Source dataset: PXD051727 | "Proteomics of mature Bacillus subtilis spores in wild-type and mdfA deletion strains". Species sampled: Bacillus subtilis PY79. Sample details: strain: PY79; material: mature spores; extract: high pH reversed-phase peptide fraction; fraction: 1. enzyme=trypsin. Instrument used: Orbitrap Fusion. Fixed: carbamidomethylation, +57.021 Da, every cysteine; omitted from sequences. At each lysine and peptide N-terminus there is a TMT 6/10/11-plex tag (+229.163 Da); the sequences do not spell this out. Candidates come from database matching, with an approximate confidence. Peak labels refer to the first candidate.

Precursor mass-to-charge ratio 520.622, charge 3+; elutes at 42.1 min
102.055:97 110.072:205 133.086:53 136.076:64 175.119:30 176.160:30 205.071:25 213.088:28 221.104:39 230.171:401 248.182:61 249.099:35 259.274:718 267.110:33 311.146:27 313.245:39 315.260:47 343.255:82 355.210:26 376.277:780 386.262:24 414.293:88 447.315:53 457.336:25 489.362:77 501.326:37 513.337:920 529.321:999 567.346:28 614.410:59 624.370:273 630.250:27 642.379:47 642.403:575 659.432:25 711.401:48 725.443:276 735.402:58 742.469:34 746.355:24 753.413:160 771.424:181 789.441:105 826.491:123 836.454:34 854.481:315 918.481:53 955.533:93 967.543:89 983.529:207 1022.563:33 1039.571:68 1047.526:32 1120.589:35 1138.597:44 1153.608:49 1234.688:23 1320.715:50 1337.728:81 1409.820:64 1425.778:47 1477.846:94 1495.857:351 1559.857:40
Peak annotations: y(1) at 376.28 | y(2) at 513.34 | y(3) at 642.38 | y(4) at 771.42 | b(1) at 343.26 | b(2) at 414.29 | b(3) at 529.32 | b(4) at 642.40 | b(5) at 789.44 | b(6) at 918.48 | b(7) at 1047.53 | y(3)-H2O at 624.37 | y(4)-H2O at 753.41 | y(6)-CH4SO at 967.54 | y(8)-CH4SO at 1153.61 | b(5)-CH4SO at 725.44 | b(6)-CH4SO at 854.48 | b(7)-CH4SO at 983.53 | b(8)-CH4SO at 1120.59 | a(1) at 315.26 | a(3) at 501.33 | a(4) at 614.41 | precursor at 1559.86 | int(EH-H2O) at 249.10 | int(EH) at 267.11 | Imm-E at 102.06 | Imm-H at 110.07 | cleaved tag at 230.17
Suggested sequence: LADLM(ox)EEHK
Conf.: 0.99
Also possible: none in contention
Modifications: oxidation on M5
Calculated mass: 1558.8431 Da
Explained intensity: 70%
Cleavages seen: 8 of 8
Organism: Bacillus subtilis
Order not shown by the fragments: none